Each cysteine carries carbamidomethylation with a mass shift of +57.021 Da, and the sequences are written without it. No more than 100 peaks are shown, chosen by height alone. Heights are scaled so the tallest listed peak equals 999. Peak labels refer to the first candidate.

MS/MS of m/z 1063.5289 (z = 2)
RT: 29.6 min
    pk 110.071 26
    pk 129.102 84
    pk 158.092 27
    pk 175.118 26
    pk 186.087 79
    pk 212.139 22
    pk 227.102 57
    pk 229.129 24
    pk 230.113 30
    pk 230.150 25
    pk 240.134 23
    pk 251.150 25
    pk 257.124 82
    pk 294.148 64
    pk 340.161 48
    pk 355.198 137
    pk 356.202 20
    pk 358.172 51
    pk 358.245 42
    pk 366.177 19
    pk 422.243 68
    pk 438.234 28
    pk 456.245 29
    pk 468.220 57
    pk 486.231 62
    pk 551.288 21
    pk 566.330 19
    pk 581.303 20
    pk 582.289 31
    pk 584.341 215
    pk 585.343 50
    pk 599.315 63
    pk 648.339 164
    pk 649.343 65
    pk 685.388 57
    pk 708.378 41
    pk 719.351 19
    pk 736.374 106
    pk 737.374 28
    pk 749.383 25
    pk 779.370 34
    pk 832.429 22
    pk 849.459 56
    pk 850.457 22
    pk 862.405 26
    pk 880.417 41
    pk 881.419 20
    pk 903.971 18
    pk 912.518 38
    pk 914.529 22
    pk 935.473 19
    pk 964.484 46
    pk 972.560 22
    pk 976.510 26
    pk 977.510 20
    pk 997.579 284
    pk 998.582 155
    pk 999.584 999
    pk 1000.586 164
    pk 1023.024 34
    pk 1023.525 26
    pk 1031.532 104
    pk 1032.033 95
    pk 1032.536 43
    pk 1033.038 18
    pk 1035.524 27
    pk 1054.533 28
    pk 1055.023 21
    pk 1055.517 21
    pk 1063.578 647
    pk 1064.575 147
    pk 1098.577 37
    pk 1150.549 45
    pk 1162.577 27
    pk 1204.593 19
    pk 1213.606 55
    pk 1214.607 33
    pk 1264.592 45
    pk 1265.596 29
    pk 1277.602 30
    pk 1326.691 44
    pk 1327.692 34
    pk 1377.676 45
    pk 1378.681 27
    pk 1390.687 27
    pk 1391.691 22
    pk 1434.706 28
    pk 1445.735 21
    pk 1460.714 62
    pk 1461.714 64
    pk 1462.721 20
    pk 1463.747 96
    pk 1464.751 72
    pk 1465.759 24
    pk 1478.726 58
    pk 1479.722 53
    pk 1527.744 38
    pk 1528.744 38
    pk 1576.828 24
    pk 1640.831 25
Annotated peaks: 584.341 -> y_5-CH4SO; 648.339 -> y_5; 355.198 -> int(PEK); 736.374 -> b_7; 1031.532 -> precursor-CH4SO++; 1463.747 -> y_13-CH4SO; 1032.033 -> precursor-CH4SO++ 13C; 129.102 -> y_1-H2O; 257.124 -> b_3; 186.087 -> b_2; 1464.751 -> y_13-CH4SO 13C; 422.243 -> y_3; 649.343 -> y_5 13C; 294.148 -> y_2; 1461.714 -> b_14-H2O 13C; 599.315 -> b_6; 1460.714 -> b_14-H2O; 486.231 -> b_5; 1478.726 -> b_14; 685.388 -> y_6-CH4SO; 468.220 -> b_5-H2O; 849.459 -> b_8; 1213.606 -> y_11-CH4SO; 1479.722 -> b_14 13C; 358.172 -> b_4; 585.343 -> y_5-CH4SO 13C; 340.161 -> b_4-H2O; 964.484 -> b_9; 1264.592 -> b_12; 1377.676 -> b_13; 1150.549 -> b_11; 1326.691 -> y_12-CH4SO; 1032.536 -> precursor-CH4SO++ 13C2; 358.245 -> y_3-CH4SO; 708.378 -> a_7; 1527.744 -> y_13; 1528.744 -> y_13 13C; 912.518 -> y_8-CH4SO; 1098.577 -> y_10-CH4SO; 1327.692 -> y_12-CH4SO 13C; 1214.607 -> y_11-CH4SO 13C; 582.289 -> b_6-NH3; 1277.602 -> y_11; 1265.596 -> b_12 13C; 456.245 -> int(TPEK); 737.374 -> b_7 13C; 1054.533 -> precursor-H2O++; 1378.681 -> b_13 13C; 1035.524 -> b_10; 1162.577 -> y_10; 158.092 -> a_2; 1390.687 -> y_12; 110.071 -> imm(H); 976.510 -> y_8; 230.150 -> y_2-CH4SO; 749.383 -> y_6; 1640.831 -> y_14; 229.129 -> a_3; 1465.759 -> y_13-CH4SO 13C2; 1576.828 -> y_14-CH4SO; 850.457 -> b_8 13C; 1391.691 -> y_12 13C; 832.429 -> b_8-NH3; 551.288 -> y_4; 356.202 -> int(PEK) 13C; 977.510 -> y_8 13C; 1462.721 -> b_14-H2O 13C2; 581.303 -> b_6-H2O; 935.473 -> y_16++; 366.177 -> int(HLD); 719.351 -> b_7-NH3; 1033.038 -> precursor-CH4SO++ 13C3
Possible sequences:
1) NAATQIHLDADNLTPEKM(ox)K: almost certain
Modified residues: oxidation on M18
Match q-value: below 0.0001
Precursor neutral mass: 2125.043 Da
Order not shown by the fragments: N1-A2, M18-K19

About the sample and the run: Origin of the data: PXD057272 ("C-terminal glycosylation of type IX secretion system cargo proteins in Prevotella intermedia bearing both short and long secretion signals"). Organism: Prevotella intermedia ATCC 25611 = DSM 20706. Conditions of this sample: strain: ATCC 25611; medium: brain-heart infusion and tryptic soy broth with hemin, vitamin K and cysteine; time: 24 h growth. Enzyme used for proteolysis: trypsin. The peptides were measured on Orbitrap Fusion Lumos.